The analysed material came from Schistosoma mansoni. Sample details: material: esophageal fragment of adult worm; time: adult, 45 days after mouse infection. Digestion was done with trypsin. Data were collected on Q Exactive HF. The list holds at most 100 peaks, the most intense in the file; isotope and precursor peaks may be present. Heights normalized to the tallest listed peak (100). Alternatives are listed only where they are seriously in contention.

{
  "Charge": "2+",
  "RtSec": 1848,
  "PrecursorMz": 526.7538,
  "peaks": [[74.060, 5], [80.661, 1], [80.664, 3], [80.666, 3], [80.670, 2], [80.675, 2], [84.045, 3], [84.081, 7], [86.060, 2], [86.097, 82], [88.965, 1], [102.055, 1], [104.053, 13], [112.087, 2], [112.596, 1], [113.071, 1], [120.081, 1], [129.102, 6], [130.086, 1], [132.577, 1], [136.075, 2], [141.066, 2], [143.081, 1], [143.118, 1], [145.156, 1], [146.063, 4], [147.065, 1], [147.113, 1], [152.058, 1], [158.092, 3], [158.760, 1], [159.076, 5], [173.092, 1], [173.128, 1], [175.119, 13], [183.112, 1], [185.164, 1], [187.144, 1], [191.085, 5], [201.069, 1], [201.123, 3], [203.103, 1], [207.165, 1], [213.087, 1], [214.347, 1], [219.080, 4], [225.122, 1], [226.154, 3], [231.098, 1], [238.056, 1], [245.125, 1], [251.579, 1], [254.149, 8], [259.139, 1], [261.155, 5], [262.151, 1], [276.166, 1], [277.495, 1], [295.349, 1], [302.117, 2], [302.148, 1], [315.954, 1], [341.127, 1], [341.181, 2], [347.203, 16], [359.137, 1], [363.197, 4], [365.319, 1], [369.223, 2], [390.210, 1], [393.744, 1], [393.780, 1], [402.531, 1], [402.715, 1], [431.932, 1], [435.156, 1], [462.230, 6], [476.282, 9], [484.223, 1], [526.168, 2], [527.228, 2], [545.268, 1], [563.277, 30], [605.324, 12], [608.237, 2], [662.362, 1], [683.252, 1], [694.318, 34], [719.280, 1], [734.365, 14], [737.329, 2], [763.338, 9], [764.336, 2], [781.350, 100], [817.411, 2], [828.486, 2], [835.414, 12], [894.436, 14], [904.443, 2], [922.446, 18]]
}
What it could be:
1. GTISMTDATR - confident, 99%
Modifications: none
Molecular formula: C41H73N13O17S
Calculated mass: 1051.4968 Da
Precursor mass error: -3.6 ppm
Share of listed intensity explained: 67%
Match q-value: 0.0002
From protein: Universal stress protein G, putative (G4LZI3)
Organism: Schistosoma mansoni
Measured neutral mass: 1051.493 Da
Matched peaks:
Imm-T	74.060
Imm-L/I	86.097
Imm-M	104.053
Imm-R-NH3	112.087
b(2)-H2O	141.066
y(1)-NH3	158.092
b(2)	159.076
int(AT)	173.092
int(IS-CO)	173.128
y(1)	175.119
int(IS-H2O)	183.112
int(IS)	201.123
b(3)-H2O	254.149
y(2)-NH3	259.139
y(2)	276.166
b(4)-H2O	341.181
y(3)	347.203
int(SMTD)	435.156
y(4)	462.230
y(5)-H2O	545.268
y(5)	563.277
y(6)	694.318
y(7)-H2O	763.338
y(7)-H2O iso1	764.336
y(7)	781.350
y(8)	894.436
Probable second peptide in the scan: MSTEELTSR (2+), giving b(2) 219.080, y(2) 262.151, y(3) 363.197, y(4) 476.282, y(5) 605.324, y(6) 734.365, y(7) 835.414, y(8) 922.446